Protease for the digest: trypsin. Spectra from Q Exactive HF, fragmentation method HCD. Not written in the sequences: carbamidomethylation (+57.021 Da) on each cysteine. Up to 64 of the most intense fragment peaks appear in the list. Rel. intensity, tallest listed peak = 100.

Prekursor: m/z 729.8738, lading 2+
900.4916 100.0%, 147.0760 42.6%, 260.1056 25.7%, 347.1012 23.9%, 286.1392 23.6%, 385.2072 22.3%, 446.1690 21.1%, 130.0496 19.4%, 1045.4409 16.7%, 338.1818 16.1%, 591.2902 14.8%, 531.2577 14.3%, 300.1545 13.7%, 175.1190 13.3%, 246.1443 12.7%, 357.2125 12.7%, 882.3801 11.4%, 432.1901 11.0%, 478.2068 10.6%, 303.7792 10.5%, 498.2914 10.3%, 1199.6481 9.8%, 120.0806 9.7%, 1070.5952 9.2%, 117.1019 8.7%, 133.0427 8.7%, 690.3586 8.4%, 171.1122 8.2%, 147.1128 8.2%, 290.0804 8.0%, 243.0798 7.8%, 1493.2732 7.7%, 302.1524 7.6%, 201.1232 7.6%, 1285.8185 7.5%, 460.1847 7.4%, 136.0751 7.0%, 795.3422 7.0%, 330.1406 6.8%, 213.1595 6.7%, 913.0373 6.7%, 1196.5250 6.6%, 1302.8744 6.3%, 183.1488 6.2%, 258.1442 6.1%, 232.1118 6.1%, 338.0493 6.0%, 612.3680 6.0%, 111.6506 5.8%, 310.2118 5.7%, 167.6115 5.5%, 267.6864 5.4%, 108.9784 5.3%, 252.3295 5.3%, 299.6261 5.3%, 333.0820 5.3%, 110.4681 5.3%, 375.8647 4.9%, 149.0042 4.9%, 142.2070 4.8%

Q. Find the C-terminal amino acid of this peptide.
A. Lysine [K].

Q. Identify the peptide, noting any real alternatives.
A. VCEGIPIVLCGNK
How sure: confident, 99%

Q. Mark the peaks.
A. {"imm C(cam)": 133.0427, "y1": 147.1128, "a2": 232.1118, "b2": 260.1056, "internal EGI": 300.1545, "internal PIV": 310.2118, "internal CEG": 347.1012, "b4": 446.1690, "internal CEGI": 460.1847, "y4": 478.2068, "y5": 591.2902, "y6": 690.3586, "y8": 900.4916, "y10": 1070.5952, "y11": 1199.6481}